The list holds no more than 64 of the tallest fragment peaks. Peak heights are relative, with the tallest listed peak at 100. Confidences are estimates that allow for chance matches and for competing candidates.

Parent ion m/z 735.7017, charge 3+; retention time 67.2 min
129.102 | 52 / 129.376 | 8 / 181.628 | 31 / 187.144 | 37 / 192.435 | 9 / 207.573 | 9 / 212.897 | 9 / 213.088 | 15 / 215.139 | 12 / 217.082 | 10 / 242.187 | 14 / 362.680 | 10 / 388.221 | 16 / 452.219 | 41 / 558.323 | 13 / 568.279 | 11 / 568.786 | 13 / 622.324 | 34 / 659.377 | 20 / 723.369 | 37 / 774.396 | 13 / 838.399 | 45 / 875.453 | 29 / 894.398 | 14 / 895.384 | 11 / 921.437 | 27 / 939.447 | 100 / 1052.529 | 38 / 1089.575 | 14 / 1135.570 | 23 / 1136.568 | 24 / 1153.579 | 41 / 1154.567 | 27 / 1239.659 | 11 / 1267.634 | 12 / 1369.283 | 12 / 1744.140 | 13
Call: IKPDPDN[+0.9840]GTITITDTGIGM[+15.9949]TK - outside chance, 35%
Precursor neutral mass: 2204.083 Da
Ions assigned: 129.102 = y1-H2O, 187.144 = internal-TI-CO, 213.088 = internal-PD, 215.139 = internal-TI, 217.082 = internal-TD, 242.187 = b2, 388.221 = y4-CH4SO, 452.219 = y4, 558.323 = y6-CH4SO, 568.786 = b11-NH3++, 622.324 = y6, 659.377 = y7-CH4SO, 723.369 = y7, 774.396 = y8-CH4SO, 838.399 = b8, 875.453 = y9-CH4SO, 921.437 = b9-H2O, 939.447 = b9, 1052.529 = b10, 1089.575 = y11-CH4SO, 1135.570 = b11-H2O, 1136.568 = b11-H2O iso1, 1153.579 = b11

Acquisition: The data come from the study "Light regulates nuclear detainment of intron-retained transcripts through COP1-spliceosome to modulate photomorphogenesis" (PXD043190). Sample source (organism): Arabidopsis thaliana. The digesting enzyme was trypsin. MS2 spectra: HCD, acquired on Orbitrap Fusion.